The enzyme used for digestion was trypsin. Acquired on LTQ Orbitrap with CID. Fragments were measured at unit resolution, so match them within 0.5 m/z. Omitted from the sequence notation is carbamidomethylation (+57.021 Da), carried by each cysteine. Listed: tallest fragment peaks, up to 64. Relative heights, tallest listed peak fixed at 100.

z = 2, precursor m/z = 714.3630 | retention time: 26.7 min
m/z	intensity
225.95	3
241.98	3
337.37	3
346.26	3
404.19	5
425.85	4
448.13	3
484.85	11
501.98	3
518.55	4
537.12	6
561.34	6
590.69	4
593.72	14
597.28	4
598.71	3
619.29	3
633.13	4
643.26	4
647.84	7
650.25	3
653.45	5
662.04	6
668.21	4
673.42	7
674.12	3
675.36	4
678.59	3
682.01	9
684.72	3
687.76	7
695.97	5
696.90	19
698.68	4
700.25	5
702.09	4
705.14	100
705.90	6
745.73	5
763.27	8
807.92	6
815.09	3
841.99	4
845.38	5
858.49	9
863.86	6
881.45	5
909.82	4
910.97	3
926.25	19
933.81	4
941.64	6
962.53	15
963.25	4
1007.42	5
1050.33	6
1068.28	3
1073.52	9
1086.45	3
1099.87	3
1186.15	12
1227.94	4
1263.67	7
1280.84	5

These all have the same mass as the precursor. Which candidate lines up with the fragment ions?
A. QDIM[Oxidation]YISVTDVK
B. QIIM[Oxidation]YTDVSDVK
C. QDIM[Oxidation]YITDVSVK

Pick B, QIIM[Oxidation]YTDVSDVK. Matches among the b and y ions: 2 for A, 12 for B and 2 for C.

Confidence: near certain
Fragment matches: 705.14 = precursor-18^2+; 926.25 = y8; 962.53 = b8-18; 593.72 = y10^2+; 1186.15 = y10; 1073.52 = y9; 763.27 = y7; 1050.33 = b9-17; 881.45 = b7; 963.25 = b8-17; 448.13 = y4; 241.98 = b2